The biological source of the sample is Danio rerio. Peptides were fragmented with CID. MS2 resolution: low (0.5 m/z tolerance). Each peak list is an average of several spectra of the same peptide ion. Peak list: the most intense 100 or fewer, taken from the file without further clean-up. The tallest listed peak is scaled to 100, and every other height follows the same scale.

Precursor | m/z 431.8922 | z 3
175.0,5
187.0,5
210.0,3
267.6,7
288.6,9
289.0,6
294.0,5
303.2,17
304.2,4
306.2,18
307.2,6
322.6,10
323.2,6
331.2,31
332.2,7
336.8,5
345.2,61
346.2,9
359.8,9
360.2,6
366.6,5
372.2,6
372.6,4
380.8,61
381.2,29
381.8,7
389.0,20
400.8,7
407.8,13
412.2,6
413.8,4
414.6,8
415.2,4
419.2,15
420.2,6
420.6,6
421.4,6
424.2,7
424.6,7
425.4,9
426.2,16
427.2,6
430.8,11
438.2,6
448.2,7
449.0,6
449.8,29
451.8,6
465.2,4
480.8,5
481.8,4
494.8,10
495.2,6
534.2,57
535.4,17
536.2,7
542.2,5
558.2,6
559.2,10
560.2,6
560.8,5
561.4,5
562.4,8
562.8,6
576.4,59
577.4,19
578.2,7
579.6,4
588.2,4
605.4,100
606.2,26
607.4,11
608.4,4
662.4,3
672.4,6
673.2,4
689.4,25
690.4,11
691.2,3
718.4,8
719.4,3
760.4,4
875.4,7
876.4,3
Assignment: VAYNQIADIMR
Probability correct: 99%
Monoisotopic mass: 1292.6547 Da; Intensity explained: 51%; Backbone bonds with an ion: 6 of 10; Organism: Danio rerio
Labelled peaks: 288.6 [b5(2+)], 303.2 [y5(2+)], 306.2 [y2], 345.2 [b6(2+)], 359.8 [y6(2+)], 380.8 [b7(2+)], 419.2 [y3], 426.2 [p-H2O(3+)], 448.2 [b4], 494.8 [b9(2+)], 534.2 [y4], 576.4 [b5], 577.4 [b5 M+1], 605.4 [y5], 689.4 [b6], 690.4 [b6 M+1], 718.4 [y6], 719.4 [y6 M+1], 760.4 [b7], 875.4 [b8], 876.4 [b8 M+1]